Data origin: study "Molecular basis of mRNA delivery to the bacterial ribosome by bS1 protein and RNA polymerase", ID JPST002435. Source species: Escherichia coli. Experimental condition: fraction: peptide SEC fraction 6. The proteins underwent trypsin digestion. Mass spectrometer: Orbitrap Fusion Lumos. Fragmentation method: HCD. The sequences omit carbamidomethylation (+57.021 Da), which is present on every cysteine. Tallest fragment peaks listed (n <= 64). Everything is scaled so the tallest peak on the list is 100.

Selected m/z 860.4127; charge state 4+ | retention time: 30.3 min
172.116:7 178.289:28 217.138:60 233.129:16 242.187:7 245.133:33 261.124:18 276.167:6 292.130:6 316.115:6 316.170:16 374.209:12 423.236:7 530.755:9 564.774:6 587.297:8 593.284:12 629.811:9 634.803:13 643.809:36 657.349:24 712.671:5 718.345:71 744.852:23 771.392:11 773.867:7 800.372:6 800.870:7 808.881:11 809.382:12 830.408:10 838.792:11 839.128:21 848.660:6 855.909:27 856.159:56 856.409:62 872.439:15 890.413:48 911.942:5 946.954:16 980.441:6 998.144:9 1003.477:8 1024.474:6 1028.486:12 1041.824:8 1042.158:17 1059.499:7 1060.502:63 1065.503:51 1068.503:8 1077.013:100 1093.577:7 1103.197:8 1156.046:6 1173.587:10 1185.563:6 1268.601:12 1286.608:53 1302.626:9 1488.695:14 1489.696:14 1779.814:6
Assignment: MLAMVLHGM[+15.9949]QGTPYIYQGEEIGMTNPHFTR
Confidence in the match: 0.55
Other possibilities: MLAM[+15.9949]VLHGMQGTPYIYQGEEIGMTNPHFTR, probability 0.45
Too few site-determining ions to place the modification firmly.
Source protein: Trehalose-6-phosphate hydrolase (treC, P28904)
Species: Escherichia coli
Fragment matches for the first candidate:
a2: 217.138
internal-PY-CO: 233.129
b2: 245.133
internal-PY: 261.124
y2: 276.167
internal-YQ: 292.130
internal-GEE: 316.115
b3: 316.170
internal-PYI: 374.209
y3: 423.236
y9²⁺: 530.755
b10²⁺: 564.774
y10²⁺: 587.297
b11²⁺: 593.284
b12-H2O²⁺: 634.803
b12²⁺: 643.809
y5: 657.349
y18³⁺: 718.345
y13²⁺: 744.852
y6: 771.392
b14²⁺: 773.867
y14-NH3²⁺: 800.372
y14-NH3²⁺ 13C: 800.870
y14²⁺: 808.881
y14²⁺ 13C: 809.382
b15²⁺: 830.408
precursor-H2O⁴⁺: 855.909
precursor-NH3⁴⁺: 856.159
precursor-NH3⁴⁺ 13C: 856.409
y7: 872.439
y15²⁺: 890.413
b16²⁺: 911.942
y16²⁺: 946.954
y26³⁺: 998.144
y8: 1003.477
y17²⁺: 1028.486
y27³⁺: 1041.824
y27³⁺ 13C: 1042.158
y9: 1060.502
y28³⁺: 1065.503
y18-NH3²⁺: 1068.503
y18²⁺: 1077.013
y29³⁺: 1103.197
y20²⁺: 1156.046
y10: 1173.587
b11: 1185.563
b12-H2O: 1268.601
b12: 1286.608
y11: 1302.626
y13: 1488.695
y13 13C: 1489.696
y15: 1779.814